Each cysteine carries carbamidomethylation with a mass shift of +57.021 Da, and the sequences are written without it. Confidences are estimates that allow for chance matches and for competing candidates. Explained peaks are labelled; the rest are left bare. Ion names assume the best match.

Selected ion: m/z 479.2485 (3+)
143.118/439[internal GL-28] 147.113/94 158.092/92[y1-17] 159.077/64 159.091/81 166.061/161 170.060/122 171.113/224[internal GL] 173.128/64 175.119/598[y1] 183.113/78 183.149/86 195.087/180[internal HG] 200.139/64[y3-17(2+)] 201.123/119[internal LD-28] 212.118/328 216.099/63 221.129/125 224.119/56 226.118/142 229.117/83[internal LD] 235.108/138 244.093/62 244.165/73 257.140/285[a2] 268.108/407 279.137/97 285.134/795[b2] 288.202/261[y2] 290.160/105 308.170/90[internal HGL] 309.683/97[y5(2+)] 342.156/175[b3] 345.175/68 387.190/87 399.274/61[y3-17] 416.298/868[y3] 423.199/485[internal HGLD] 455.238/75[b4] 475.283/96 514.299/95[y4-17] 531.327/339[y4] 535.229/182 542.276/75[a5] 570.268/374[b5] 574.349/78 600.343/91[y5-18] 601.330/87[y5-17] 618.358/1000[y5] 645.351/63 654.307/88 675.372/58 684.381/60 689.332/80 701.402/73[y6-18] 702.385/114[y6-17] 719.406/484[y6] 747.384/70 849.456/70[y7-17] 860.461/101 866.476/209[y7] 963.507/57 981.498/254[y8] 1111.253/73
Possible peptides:
1. FHGLDFTSDKLR: very strong
Chemical formula: C65H98N18O19
Calculated monoisotopic mass: 1434.7256 Da
Backbone bonds with an ion: 10 of 11
Protein: Small ribosomal subunit protein eS1 (RPS1, A0A175WDK0)
Position in protein: 100-111
Protein's organism: Madurella mycetomatis
Neutral mass: 1434.724 Da
Stretches of unproven order: F1-H2

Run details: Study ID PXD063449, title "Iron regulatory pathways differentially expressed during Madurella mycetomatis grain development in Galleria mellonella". The analysed material came from Madurella mycetomatis. The sample: strain: MM55; material: mycelia; treatment: iron limitation; time: 7 days; medium: iron-deplete yeast nitrogen base with glucose and glutamine, pH 6.5; extract: SDS lysate, FASP tryptic digest. Enzymatic digestion was performed using trypsin. Precursors were fragmented using HCD; instrument: Q Exactive.